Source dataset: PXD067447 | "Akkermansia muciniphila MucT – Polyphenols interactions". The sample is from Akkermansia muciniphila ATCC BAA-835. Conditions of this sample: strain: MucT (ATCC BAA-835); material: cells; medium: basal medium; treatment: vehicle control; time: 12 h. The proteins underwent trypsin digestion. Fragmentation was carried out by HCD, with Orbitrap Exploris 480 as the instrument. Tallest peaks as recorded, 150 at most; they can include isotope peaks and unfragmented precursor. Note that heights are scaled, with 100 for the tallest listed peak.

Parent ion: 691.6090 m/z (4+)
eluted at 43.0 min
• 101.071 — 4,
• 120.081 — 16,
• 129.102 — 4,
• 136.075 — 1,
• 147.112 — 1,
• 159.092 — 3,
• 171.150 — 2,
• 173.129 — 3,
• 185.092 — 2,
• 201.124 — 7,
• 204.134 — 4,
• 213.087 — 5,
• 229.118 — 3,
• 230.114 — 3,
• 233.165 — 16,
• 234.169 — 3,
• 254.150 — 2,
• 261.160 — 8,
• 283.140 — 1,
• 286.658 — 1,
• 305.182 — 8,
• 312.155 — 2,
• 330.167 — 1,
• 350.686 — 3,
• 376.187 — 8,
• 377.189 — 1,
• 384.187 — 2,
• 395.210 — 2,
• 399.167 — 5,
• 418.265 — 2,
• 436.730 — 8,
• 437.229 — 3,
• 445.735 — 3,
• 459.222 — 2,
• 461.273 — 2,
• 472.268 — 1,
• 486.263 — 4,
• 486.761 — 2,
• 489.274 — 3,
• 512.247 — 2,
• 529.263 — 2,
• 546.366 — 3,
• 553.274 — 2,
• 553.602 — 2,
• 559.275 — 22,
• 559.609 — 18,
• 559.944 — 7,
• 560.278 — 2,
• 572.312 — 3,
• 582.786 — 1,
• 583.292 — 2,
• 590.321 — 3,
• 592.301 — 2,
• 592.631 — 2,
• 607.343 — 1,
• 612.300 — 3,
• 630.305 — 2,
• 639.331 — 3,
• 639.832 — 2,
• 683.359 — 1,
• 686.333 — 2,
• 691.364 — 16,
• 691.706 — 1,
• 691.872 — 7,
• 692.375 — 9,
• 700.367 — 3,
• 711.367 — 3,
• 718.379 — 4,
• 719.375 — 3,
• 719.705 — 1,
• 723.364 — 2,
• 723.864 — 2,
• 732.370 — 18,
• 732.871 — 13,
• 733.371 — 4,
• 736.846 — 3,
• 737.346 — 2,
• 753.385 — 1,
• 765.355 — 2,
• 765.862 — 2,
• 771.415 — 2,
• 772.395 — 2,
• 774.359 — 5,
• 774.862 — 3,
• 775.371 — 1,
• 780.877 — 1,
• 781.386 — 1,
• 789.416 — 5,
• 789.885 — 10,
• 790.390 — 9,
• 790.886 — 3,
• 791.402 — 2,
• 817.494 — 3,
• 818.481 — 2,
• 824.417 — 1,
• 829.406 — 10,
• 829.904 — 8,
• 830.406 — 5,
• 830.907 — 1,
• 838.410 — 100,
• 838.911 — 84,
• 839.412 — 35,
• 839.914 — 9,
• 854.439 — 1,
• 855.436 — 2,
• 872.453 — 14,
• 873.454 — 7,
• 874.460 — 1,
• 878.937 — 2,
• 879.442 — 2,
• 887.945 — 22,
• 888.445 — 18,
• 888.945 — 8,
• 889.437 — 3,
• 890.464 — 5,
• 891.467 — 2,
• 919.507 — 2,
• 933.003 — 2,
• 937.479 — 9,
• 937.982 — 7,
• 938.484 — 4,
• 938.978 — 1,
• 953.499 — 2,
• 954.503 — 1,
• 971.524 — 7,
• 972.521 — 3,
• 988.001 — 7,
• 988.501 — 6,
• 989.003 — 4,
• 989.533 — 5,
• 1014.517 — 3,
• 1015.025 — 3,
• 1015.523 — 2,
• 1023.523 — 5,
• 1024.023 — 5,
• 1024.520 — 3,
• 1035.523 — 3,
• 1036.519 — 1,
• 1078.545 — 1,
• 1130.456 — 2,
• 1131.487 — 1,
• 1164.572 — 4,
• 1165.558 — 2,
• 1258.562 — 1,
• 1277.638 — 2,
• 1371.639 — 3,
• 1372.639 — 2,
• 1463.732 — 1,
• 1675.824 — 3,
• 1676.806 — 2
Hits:
1. FLDLTQATVVPDWLECDRDKLTGK [0.99]
Modified residues: none | Calculated monoisotopic mass: 2762.3949 Da | Precursor error: +4.3 ppm | Share of listed intensity explained: 82% | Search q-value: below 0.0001 | Neutral mass: 2762.407 Da | Residues the ladder does not order: F1-L2, C16-D17, R18-D19
Fragment matches: 147.112 is y1 +K, 204.134 is y2 +G, 305.182 is y3 +T, 418.265 is y4 +L, 546.366 is y5 +K, 817.494 is y7 +RD, 1035.523 is y9 +CD, 1164.572 is y10 +E, 582.786 is y10²⁺, 639.331 is y11²⁺ +L, 1463.732 is y12 +W, 732.370 is y12²⁺, 789.885 is y13²⁺ +D, 1675.824 is y14 +P, 838.410 is y14²⁺, 559.275 is y14³⁺, 887.945 is y15²⁺ +V, 592.301 is y15³⁺, 937.479 is y16²⁺ +V, 988.001 is y17²⁺ +T, 1023.523 is y18²⁺ +A, 261.160 is b2 +FL, 376.187 is b3 +D, 489.274 is b4 +L, 590.321 is b5 +T, 718.379 is b6 +Q, 789.416 is b7 +A, 890.464 is b8 +T, 989.533 is b9 +V, 129.102 is y1-H2O, 201.124 is y4-NH3²⁺, 723.364 is y12-H2O²⁺, 780.877 is y13-H2O²⁺, 829.406 is y14-H2O²⁺, 878.937 is y15-H2O²⁺, 1014.517 is y18-H2O²⁺, 1078.545 is y19-H2O²⁺, 572.312 is b5-H2O, 700.367 is b6-H2O, 772.395 is b7-NH3, 872.453 is b8-H2O, 971.524 is b9-H2O, 233.165 is a2, 461.273 is a4, 185.092 is internal PD-CO, 213.087 is internal PD, 229.118 is internal LD, 230.114 is internal TQ, 312.155 is internal VPD, 330.167 is internal DLT, 399.167 is internal PDW, 101.071 is imm Q, 120.081 is imm F, 159.092 is imm W, 234.169 is a2 13C, 377.189 is b3 13C, 559.609 is y14³⁺ 13C, 559.944 is y14³⁺ 13C2, 560.278 is y14³⁺ 13C3, 583.292 is y10²⁺ 13C, 592.631 is y15³⁺ 13C, 639.832 is y11²⁺ 13C, 723.864 is y12-H2O²⁺ 13C, 732.871 is y12²⁺ 13C, 733.371 is y12²⁺ 13C2, 790.390 is y13²⁺ 13C, 790.886 is y13²⁺ 13C2, 829.904 is y14-H2O²⁺ 13C, 830.406 is y14-H2O²⁺ 13C2, 830.907 is y14-H2O²⁺ 13C3, 838.911 is y14²⁺ 13C, 839.412 is y14²⁺ 13C2, 839.914 is y14²⁺ 13C3, 873.454 is b8-H2O 13C, 874.460 is b8-H2O 13C2, 879.442 is y15-H2O²⁺ 13C, 888.445 is y15²⁺ 13C, 888.945 is y15²⁺ 13C2, 891.467 is b8 13C, 937.982 is y16²⁺ 13C, 938.484 is y16²⁺ 13C2, 938.978 is y16²⁺ 13C3, 972.521 is b9-H2O 13C, 988.501 is y17²⁺ 13C, 989.003 is y17²⁺ 13C2, 1015.025 is y18-H2O²⁺ 13C, 1015.523 is y18-H2O²⁺ 13C2, 1024.023 is y18²⁺ 13C, 1024.520 is y18²⁺ 13C2, 1036.519 is y9 13C